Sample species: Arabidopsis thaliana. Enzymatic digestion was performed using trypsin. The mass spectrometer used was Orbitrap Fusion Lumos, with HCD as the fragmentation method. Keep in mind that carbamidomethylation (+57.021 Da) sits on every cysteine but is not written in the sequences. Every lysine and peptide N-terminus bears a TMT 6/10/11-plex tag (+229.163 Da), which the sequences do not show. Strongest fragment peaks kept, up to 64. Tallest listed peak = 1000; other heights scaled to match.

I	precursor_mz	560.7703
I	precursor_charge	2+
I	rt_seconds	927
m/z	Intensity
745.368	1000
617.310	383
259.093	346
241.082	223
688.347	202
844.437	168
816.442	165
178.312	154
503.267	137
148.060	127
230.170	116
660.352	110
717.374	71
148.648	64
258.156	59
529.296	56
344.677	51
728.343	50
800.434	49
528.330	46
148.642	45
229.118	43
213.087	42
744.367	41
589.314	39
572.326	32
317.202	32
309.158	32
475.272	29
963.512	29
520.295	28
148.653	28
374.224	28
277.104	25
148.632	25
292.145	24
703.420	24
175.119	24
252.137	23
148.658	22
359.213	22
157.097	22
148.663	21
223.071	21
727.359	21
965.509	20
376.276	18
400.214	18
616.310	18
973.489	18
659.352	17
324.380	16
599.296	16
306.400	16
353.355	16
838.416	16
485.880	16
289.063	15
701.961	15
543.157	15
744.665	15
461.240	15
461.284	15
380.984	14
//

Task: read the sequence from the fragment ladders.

The precursor m/z of 560.7703 at charge 2+ translates to a neutral mass of 1119.526 Da.

b ladder (N-terminus first), start = proton (1.007):
b1 317.202: +316.195 = S with the terminal +229.16
b2 374.224: +57.022 = G
b3 503.267: +129.043 = E
b4 617.310: +114.043 = N
b5 688.347: +71.037 = A
b6 745.368: +57.021 = G
b7 844.437: +99.069 = V
Whole peptide (MH+, less water) minus the last b ion: 258.09 = possibly E + E

What the steps support is SGENAGV[258.09 Da]; they leave the rest open.

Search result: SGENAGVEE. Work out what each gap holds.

Gap 258.09 -> EE (258.085)
Whole peptide: calculated 1119.525 Da, measured 1119.526.

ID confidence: confident
Fragment annotation: y1 = 148.060, GV internal = 157.097, VE internal = 229.118, tag ion = 230.170, y2-18 = 259.093, y2 = 277.104, b1 = 317.202, b2 = 374.224, a3 = 475.272, b3 = 503.267, a4 = 589.314, b4-18 = 599.296, b4 = 617.310, a5 = 660.352, b5 = 688.347, a6 = 717.374, b6-18 = 727.359, b6-17 = 728.343, b6 = 745.368, a7 = 816.442, b7 = 844.437